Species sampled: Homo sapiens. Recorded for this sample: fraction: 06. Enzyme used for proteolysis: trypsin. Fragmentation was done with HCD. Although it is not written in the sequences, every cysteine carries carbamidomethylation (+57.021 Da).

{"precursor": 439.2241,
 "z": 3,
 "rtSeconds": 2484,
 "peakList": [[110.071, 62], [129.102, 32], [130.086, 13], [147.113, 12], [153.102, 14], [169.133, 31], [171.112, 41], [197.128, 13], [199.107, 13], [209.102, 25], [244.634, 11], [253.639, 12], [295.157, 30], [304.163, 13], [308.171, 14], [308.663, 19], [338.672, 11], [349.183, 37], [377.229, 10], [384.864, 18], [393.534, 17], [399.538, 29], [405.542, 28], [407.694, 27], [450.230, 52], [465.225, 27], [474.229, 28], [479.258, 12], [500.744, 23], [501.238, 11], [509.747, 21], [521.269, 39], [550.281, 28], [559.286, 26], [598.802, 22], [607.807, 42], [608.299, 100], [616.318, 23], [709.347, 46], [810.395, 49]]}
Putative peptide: TPVAHTTSATSSR
Certainty: confident, 99%
Modified residues: none
Calculated monoisotopic mass: 1314.6528 Da
Mass error: -1.8 ppm
Share of listed intensity explained: 78%
From protein: Mucin-6 (MUC6, Q6W4X9)
Neutral mass: 1314.650 Da
Peak labels:
y6	608.299
H immonium	110.071
y4	450.230
y8	810.395
y7	709.347
y12(2+)	607.807
a2	171.112
y5	521.269
y3	349.183
PV-CO internal	169.133
b6-H2O(2+)	295.157
y9(2+)	474.229
y11-H2O(2+)	550.281
y12(3+)	405.542
y9-H2O(2+)	465.225
y11(2+)	559.286
AH internal	209.102
y10-H2O(2+)	500.744
y12-H2O(2+)	598.802
y10(2+)	509.747
VAH internal	308.171
b6(2+)	304.163
b2	199.107
PV internal	197.128
b5(2+)	253.639
b5-H2O(2+)	244.634
y10-NH3(2+)	501.238